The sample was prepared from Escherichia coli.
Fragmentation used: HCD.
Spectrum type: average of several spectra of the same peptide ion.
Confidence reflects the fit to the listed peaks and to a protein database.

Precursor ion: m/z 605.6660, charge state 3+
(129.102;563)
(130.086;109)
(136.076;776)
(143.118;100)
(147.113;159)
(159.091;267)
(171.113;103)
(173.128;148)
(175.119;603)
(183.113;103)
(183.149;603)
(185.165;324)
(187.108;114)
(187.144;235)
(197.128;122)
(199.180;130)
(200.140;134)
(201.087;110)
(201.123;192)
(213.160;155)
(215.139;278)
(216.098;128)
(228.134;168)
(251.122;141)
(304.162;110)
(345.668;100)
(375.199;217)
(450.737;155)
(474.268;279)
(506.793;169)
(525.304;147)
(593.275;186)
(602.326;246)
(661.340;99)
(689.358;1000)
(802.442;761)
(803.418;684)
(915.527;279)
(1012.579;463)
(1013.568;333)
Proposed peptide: MFKGEPLPLLSQVAER, probability 99%
Elemental formula: C82H135N21O23S; Bonds covered: 11 of 15; Taxon: Escherichia coli; Stretches of unproven order: M1-E5
Assignments: VA-CO internal at 143.118, VA internal at 171.113, LS-CO internal at 173.128, y1 at 175.119, LS-H2O internal at 183.113, QV-CO internal at 200.140, AE internal at 201.087, LS internal at 201.123, SQ internal at 216.098, QV internal at 228.134, a2 at 251.122, y2 at 304.162, b6++ at 345.668, y3 at 375.199, b8++ at 450.737, y4 at 474.268, y9++ at 506.793, b5 at 593.275, y5 at 602.326, y6 at 689.358, y7 at 802.442, b7 at 803.418, y8 at 915.527, y9 at 1012.579, y9 isotope at 1013.568